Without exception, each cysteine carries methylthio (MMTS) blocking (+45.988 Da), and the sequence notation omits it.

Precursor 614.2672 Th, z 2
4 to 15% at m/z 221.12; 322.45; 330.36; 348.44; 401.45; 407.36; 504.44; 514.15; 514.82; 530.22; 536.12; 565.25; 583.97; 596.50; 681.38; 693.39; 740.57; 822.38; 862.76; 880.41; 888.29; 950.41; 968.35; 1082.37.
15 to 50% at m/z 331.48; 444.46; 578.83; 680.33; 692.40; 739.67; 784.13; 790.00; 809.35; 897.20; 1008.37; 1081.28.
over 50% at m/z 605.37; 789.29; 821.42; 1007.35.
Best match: ACGEECVIAIK
ID confidence: firm, 99%
Theoretical neutral mass: 1226.5168 Da; Precursor mass error: +2.5 ppm; Bonds covered: 9 of 10; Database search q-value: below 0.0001; Protein match: Eukaryotic translation initiation factor 5A (BEMITA_LOCUS852, A0A9P0A196); Location: 142-152; Residues the ladder does not order: C6-V7
Peaks accounted for: {"221.12": "b2", "444.46": "y4", "504.44": "y9++", "536.12": "b5", "578.83": "y10++", "605.37": "p-H2O++", "692.40": "y6", "693.39": "y6 M+1", "784.13": "b7", "821.42": "y7", "822.38": "y7 M+1", "897.20": "b8", "950.41": "y8", "968.35": "b9", "1007.35": "y9", "1008.37": "y9 M+1", "1081.28": "b10", "1082.37": "b10 M+1"}

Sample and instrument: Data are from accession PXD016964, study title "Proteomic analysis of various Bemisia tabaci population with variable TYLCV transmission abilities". The sample was obtained from Bemisia tabaci. Whole-body proteomes of nine laboratory-reared whitefly populations from two cryptic species (MEAM1 and MED) differing in their ability to transmit Tomato yellow leaf curl virus were compared. The aim was to find insect and bacterial symbiont proteins associated with efficient virus transmission, with three biological and three technical replicates per population. Peptides were produced with trypsin as the protease. Instrument = LTQ Orbitrap Velos. Expect fragment mass errors of up to 0.5 m/z.